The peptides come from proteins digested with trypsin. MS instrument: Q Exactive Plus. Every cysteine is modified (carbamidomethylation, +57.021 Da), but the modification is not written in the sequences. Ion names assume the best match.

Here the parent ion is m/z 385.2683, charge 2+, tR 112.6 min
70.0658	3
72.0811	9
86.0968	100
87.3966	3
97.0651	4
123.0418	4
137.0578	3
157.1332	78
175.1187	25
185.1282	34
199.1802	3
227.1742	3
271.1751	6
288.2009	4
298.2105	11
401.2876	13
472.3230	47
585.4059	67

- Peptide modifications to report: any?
  No, there is none to report.

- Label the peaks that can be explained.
  y1 +R = 175.1187; y2 +L = 288.2009; y3 +L = 401.2876; y4 +A = 472.3230; y5 +I = 585.4059; b2 +AL = 185.1282; b3 +I = 298.2105; y2-NH3 = 271.1751; a2 = 157.1332; int LI-CO = 199.1802; int LI = 227.1742; immonium L/I = 86.0968

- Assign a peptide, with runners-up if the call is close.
  * ALIALLR (probable)
* ALLAILR (unlikely)

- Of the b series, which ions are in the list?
  b2 and b3.

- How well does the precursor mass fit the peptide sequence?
  We calculate m/z 385.2684, so the error is -0.1 ppm.

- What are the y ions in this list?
  y1, y2, y3, y4 and y5.